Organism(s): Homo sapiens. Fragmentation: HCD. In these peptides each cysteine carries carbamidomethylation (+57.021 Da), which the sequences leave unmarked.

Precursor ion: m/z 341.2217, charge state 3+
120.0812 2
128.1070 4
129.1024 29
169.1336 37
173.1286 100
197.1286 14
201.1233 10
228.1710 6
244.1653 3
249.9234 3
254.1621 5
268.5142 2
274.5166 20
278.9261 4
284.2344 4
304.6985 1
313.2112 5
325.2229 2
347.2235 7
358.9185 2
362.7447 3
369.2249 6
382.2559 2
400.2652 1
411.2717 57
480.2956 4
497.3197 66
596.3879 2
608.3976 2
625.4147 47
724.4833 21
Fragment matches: 129.1024 [y1-H2O]; 169.1336 [PV-CO internal]; 173.1286 [a2]; 197.1286 [PV internal]; 201.1233 [b2]; 228.1710 [VK internal]; 244.1653 [y2]; 254.1621 [PR internal]; 274.5166 [y7+++]; 304.6985 [y5-NH3++]; 313.2112 [y5++]; 325.2229 [PVK internal]; 362.7447 [y6++]; 382.2559 [y3-H2O]; 400.2652 [y3]; 411.2717 [y7++]; 480.2956 [y4-NH3]; 497.3197 [y4]; 625.4147 [y5]; 724.4833 [y6]
Plausible peptides:
- SLPVKPRPK: 99%
Mods: none
Calculated monoisotopic mass: 1020.6444 Da
Precursor mass error: -1.1 ppm
Bond coverage: 6 of 8
From protein: SH2 domain-containing protein 4A (SH2D4A, Q9H788)
Order not fixed by the main ion series: S1-L2, P8-K9